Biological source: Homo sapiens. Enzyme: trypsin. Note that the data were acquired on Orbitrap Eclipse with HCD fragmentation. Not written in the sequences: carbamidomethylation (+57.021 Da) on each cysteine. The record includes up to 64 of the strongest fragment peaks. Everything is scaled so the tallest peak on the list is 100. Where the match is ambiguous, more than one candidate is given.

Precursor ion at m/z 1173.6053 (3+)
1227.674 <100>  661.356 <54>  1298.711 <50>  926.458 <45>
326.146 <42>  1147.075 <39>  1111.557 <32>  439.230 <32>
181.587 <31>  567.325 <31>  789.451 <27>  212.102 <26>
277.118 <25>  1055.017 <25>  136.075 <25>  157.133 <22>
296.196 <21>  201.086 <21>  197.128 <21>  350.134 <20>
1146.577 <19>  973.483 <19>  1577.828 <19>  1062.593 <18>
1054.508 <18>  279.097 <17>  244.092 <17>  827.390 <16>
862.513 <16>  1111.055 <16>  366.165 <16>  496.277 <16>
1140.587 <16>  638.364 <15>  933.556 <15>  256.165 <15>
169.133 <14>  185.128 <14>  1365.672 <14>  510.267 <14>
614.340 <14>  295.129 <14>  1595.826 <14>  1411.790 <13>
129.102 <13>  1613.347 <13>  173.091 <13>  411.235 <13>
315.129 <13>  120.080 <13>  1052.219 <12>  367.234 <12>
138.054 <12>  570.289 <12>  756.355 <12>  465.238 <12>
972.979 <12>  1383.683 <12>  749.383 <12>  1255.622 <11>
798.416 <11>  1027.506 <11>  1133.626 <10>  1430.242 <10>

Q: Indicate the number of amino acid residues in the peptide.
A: The peptide has 34 residues.

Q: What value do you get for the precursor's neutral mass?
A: It comes to 3517.794 Da, via (m/z − 1.00728) × 3.

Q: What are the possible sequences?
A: AIAANEADAVTLDAGLVYDAYLAPNNLKPVVAEF 0.99

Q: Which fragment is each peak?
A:
ion	m/z
imm F	120.080
imm Y	136.075
a2	157.133
internal PV-CO	169.133
internal EA-CO	173.091
b2	185.128
internal PV	197.128
internal EA	201.086
internal PN	212.102
internal NE	244.092
b3	256.165
y2-H2O	277.118
internal YD	279.097
y2	295.129
internal PVV	296.196
internal ANE	315.129
internal PNN	326.146
internal YDA	350.134
y3	366.165
internal PVVA	367.234
internal PNNL	439.230
y4	465.238
internal PVVAE	496.277
internal PNNLK	567.325
b6	570.289
y11(2+)	614.340
y6	661.356
b8	756.355
y7	789.451
b9	827.390
b10	926.458
b11	1027.506
b12	1140.587
y11	1227.674
b13	1255.622
y12	1298.711
b15-H2O	1365.672
b15	1383.683
y13	1411.790
b17-H2O	1577.828
b17	1595.826

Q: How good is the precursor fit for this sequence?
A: Expected m/z 1173.6066; deviation -1.1 ppm.

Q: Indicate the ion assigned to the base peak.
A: What appears at m/z 1227.674 is y11, namely the last 11 residues (PNNLKPVVAEF), charge 1+.